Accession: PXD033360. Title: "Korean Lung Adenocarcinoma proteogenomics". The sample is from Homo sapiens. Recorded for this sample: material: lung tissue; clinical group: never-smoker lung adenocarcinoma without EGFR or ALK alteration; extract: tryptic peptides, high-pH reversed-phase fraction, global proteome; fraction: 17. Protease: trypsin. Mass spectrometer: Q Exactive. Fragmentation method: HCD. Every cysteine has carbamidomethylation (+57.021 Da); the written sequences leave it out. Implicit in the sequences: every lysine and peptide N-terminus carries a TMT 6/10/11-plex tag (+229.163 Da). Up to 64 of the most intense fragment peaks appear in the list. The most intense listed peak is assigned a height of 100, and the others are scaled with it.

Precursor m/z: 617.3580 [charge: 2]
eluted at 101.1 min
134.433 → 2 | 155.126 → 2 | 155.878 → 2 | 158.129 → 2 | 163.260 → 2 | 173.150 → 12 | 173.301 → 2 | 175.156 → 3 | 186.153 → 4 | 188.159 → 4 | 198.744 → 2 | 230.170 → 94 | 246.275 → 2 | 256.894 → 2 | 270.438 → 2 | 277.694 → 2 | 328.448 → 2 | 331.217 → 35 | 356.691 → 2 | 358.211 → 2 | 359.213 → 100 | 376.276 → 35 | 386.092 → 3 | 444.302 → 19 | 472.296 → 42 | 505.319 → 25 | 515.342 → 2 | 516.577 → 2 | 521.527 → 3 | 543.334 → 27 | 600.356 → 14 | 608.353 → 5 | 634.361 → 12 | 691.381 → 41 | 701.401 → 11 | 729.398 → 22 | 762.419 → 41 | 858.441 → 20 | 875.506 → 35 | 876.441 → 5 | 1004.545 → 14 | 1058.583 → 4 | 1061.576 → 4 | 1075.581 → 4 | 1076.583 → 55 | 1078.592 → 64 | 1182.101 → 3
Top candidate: EIAGEEK (prob. 0.99)
Calculated mass: 1232.7018 Da | Organism: Homo sapiens | Measured neutral mass: 1232.701 Da | Residues the ladder does not order: none
Fragment ions:
230.17	whole tag
331.22	a(1)
359.21	b(1)
376.28	y(1)
444.30	a(2)
472.30	b(2)
505.32	y(2)
515.34	a(3)
543.33	b(3)
600.36	b(4)
608.35	p-18^2
634.36	y(3)
691.38	y(4)
701.40	a(5)
729.40	b(5)
762.42	y(5)
858.44	b(6)
875.51	y(6)